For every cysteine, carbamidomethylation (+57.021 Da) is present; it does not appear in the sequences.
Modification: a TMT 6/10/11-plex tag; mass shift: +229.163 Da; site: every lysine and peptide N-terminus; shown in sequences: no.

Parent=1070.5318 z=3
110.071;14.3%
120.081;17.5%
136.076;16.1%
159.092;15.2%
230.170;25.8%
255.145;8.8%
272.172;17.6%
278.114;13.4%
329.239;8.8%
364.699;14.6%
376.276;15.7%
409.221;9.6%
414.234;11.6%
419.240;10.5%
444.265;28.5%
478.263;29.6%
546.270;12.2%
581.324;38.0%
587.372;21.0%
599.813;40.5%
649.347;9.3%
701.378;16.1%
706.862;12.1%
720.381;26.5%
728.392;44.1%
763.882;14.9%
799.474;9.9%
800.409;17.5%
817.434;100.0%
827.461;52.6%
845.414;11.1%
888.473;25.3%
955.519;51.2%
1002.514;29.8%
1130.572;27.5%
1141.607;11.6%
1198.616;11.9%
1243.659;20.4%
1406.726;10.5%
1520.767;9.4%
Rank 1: VDHFVQWGVDNYNYLQNAPPGFFPR
Chance of being right: 99%
Calculated monoisotopic mass: 3208.5722 Da
Mass error: +0.4 ppm
Share of listed intensity explained: 93%
Backbone bonds with an ion: 21 of 24
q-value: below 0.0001
Organism: Mus musculus
Neutral mass: 3208.574 Da
Residues the ladder does not order: P20-F22, P24-R25
Peak assignments:
110.071;14.3% immonium H
120.081;17.5% immonium F
136.076;16.1% immonium Y
159.092;15.2% immonium W
230.170;25.8% cleaved tag
255.145;8.8% y2-NH3
272.172;17.6% y2
278.114;13.4% int(NY)
329.239;8.8% b1
364.699;14.6% b4²⁺
376.276;15.7% unassigned
409.221;9.6% y7²⁺
414.234;11.6% b5²⁺
419.240;10.5% y3
444.265;28.5% b2
478.263;29.6% b6²⁺
546.270;12.2% int(PPGFF)
581.324;38.0% b3
587.372;21.0% unassigned
599.813;40.5% b8²⁺
649.347;9.3% b9²⁺
701.378;16.1% unassigned
706.862;12.1% b10²⁺
720.381;26.5% y6
728.392;44.1% b4
763.882;14.9% b11²⁺
799.474;9.9% unassigned
800.409;17.5% y7-NH3
817.434;100.0% y7
827.461;52.6% b5
845.414;11.1% b12²⁺
888.473;25.3% y8
955.519;51.2% b6
1002.514;29.8% y9
1130.572;27.5% y10
1141.607;11.6% b7
1198.616;11.9% b8
1243.659;20.4% y11
1406.726;10.5% y12
1520.767;9.4% y13

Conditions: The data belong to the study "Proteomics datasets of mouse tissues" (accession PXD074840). The analysed material came from Mus musculus. Tissue lysis in RIPA, acetone precipitation, trypsin digestion, TMT11plex labelling, ZIC-HILIC glycopeptide enrichment; Vanquish Neo nanoLC, Orbitrap Exploris 240, DDA stepped HCD. Experimental condition: strain: C57BL/6N; sex: male and female mixed in TMT set. Protease used: trypsin. For these measurements the instrument was Orbitrap Exploris 240 and fragmentation was done by HCD.